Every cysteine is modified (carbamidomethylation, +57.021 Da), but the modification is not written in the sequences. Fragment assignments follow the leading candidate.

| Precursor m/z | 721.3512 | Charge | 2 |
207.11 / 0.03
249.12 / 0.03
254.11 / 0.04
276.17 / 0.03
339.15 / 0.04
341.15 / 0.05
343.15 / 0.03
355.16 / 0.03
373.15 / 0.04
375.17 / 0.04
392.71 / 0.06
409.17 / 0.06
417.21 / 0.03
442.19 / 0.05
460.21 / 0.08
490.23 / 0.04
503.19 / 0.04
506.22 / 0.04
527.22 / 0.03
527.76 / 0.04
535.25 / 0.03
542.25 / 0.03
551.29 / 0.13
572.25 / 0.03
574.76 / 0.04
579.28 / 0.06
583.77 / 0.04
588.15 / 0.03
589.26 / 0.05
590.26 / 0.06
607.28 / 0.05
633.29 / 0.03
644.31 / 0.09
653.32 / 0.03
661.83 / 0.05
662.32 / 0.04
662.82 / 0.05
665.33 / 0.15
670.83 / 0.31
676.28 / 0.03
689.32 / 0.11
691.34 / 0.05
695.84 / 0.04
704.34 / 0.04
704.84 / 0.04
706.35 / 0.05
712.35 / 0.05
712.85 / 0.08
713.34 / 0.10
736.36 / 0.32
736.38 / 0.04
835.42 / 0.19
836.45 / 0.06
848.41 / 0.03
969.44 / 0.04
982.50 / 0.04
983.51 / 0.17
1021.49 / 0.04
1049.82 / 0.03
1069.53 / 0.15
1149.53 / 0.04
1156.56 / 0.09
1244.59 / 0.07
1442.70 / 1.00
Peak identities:
| m/z | ion |
|---|---|
| 665.33 | y_6 |
| 736.36 | y_7 +A |
| 835.42 | y_8 +V |
| 982.50 | y_9 +F |
| 1069.53 | y_10 +S |
| 1156.56 | y_11 +S |
| 670.83 | y_13++ +PS |
| 460.21 | b_5 |
| 607.28 | b_6 +F |
| 706.35 | b_7 +V |
| 661.83 | y_13-H2O++ |
| 662.32 | y_13-NH3++ |
| 355.16 | b_4-H2O |
| 442.19 | b_5-H2O |
| 589.26 | b_6-H2O |
| 579.28 | a_6 |
| 712.35 | precursor-H2O++ |
| 712.85 | precursor-NH3++ |
| 409.17 | int(SSSF) |
| 506.22 | int(PSSSF) |
| 662.82 | y_13-NH3++ isotope |
Candidates, best first:
1. TPSSSFVADAANFK (99%)
PTMs: none | Mass error: -0.5 ppm | Intensity explained: 39% | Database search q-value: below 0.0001 | Order not shown by the fragments: P2-S3, D9-K14

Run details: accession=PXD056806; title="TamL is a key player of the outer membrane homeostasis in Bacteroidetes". This sample is of Flavobacterium johnsoniae origin. Recorded for this sample: medium: CYE medium. Digestion: trypsin. These spectra were measured on timsTOF Pro.